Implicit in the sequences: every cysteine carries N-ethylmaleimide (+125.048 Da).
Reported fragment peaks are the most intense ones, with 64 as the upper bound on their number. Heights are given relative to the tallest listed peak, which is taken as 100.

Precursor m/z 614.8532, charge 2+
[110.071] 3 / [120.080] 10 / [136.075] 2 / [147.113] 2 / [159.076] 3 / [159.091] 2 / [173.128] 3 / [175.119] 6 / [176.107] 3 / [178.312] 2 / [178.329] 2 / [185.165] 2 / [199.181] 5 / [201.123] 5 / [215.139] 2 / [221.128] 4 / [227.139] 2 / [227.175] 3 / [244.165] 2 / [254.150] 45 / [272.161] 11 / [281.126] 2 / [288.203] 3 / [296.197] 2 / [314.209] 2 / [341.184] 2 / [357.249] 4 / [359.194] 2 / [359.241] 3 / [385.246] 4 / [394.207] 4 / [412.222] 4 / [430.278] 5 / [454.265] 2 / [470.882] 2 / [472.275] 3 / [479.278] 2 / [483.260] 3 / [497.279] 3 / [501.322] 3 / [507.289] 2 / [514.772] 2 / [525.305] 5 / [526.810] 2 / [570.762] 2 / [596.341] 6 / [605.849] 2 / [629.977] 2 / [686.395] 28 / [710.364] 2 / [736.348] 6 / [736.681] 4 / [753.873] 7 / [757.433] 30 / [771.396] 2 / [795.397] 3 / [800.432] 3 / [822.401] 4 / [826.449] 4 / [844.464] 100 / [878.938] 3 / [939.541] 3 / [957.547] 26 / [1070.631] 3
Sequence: ASLLSAANAAALR - 99%
Formula: C52H93N17O17
Calculated mass: 1227.6935 Da
Share of listed intensity explained: 76%
Backbone bonds with an ion: 9 of 12
Neutral mass: 1227.692 Da
Fragment ions: 844.464 y9; 254.150 b3-H2O; 757.433 y8; 686.395 y7; 957.547 y10; 272.161 b3; 175.119 y1; 596.341 b7-H2O; 199.181 internal LL-CO; 430.278 y4; 201.123 internal SL; 525.305 b6-H2O; 385.246 b4; 826.449 y9-H2O; 357.249 a4; 159.076 b2; 288.203 y2; 1070.631 y11; 173.128 internal SL-CO; 359.241 y3; 227.175 internal LL; 472.275 b5; 939.541 y10-H2O; 605.849 precursor-H2O(2+); 479.278 y10(2+); 526.810 y11-H2O(2+); 296.197 internal SLL-H2O; 314.209 internal SLL; 244.165 a3; 454.265 b5-H2O

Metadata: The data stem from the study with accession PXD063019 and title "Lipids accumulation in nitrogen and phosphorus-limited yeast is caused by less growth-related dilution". Species in the dataset: Yarrowia lipolytica and Rhodotorula toruloides. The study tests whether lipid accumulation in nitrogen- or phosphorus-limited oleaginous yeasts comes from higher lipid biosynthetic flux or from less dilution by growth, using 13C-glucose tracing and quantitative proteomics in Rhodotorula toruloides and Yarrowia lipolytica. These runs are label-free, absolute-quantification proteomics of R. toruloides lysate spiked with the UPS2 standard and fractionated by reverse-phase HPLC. Experimental condition: strain: IFO0880; material: cells; method: label-free data-dependent acquisition, Orbitrap Fusion Lumos. Peptides were produced with trypsin as the protease. Fragmentation used: HCD.